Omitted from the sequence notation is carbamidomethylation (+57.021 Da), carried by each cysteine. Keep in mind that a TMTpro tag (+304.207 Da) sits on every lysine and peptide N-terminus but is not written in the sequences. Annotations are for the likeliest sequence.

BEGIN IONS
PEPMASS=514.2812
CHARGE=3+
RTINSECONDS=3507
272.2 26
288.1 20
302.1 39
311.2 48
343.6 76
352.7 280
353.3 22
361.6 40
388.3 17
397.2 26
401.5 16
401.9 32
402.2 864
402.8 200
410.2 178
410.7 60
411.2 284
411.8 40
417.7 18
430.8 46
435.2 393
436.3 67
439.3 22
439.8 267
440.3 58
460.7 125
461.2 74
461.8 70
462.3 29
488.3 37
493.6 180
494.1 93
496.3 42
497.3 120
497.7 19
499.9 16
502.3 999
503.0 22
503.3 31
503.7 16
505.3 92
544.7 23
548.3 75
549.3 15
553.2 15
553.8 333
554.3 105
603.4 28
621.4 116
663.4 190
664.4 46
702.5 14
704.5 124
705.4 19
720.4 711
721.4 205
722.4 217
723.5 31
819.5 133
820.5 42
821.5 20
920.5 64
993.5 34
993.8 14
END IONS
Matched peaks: 435.2 is y3, 548.3 is y4, 663.4 is y5, 720.4 is y6, 819.5 is y7, 410.2 is y7++, 920.5 is y8, 460.7 is y8++, 621.4 is b3, 722.4 is b4, 411.2 is b5++, 439.8 is b6++, 993.5 is b7, 497.3 is b7++, 553.8 is b8++, 603.4 is b3-H2O, 704.5 is b4-H2O, 402.2 is b5-H2O++, 430.8 is b6-H2O++, 488.3 is b7-H2O++, 502.3 is b2-H2O or y9-H2O++, 436.3 is y3 isotope, 549.3 is y4 isotope, 664.4 is y5 isotope, 705.4 is b4-H2O isotope, 721.4 is y6 isotope, 723.5 is b4 isotope, 820.5 is y7 isotope
Assignment: NTTTVGDLPYR, 0.99
Mods: only the fixed ones | Chemical formula: C61[13C]7H110N16[15N]2O22 | Theoretical neutral mass: 1539.8218 Da | Explained intensity: 75% | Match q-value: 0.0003 | Source protein: non-specific serine/threonine protein kinase (KY5_2389c, A0A291Q7F2) | Residues: 227-237 | Organism: Streptomyces formicae | Order not fixed by the main ion series: N1-T3, P9-R11

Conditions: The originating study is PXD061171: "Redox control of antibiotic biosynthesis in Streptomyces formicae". Organism(s): Streptomyces formicae. enzyme=trypsin. For these measurements the instrument was Orbitrap Eclipse and fragmentation was done by CID. MS2 resolution: low (0.5 m/z tolerance).